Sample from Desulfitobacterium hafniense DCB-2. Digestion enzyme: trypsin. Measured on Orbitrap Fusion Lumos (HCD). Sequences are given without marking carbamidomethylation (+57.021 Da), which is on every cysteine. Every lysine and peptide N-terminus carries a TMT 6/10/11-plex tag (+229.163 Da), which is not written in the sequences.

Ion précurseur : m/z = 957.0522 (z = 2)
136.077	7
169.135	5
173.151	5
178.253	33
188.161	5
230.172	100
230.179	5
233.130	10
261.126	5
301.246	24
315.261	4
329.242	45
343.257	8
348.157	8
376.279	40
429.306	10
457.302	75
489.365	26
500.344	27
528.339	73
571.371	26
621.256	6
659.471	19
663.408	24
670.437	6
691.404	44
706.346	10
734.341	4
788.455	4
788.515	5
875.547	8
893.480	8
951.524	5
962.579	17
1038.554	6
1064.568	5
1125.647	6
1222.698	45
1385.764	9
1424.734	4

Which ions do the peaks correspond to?
376.279 -> y1 +K; 489.365 -> y2 +L; 659.471 -> y4 +GL; 788.515 -> y5 +E; 875.547 -> y6 +S; 962.579 -> y7 +S; 1125.647 -> y8 +Y; 1222.698 -> y9 +P; 1385.764 -> y10 +Y; 329.242 -> b1 +V; 457.302 -> b2 +Q; 528.339 -> b3 +A; 691.404 -> b4 +Y; 788.455 -> b5 +P; 951.524 -> b6 +Y; 1038.554 -> b7 +S; 1424.734 -> b11; 301.246 -> a1; 429.306 -> a2; 500.344 -> a3; 663.408 -> a4; 233.130 -> internal YP-CO; 261.126 -> internal YP; 348.157 -> internal PYS; 621.256 -> internal PYSSEG; 136.077 -> imm. Y; 230.172 -> tag ion

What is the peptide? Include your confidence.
{"VQAYPYSSEGLLK": 0.99}

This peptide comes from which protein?
Cysteine--tRNA ligase (cysS, B8G1U2), residues 386 to 398.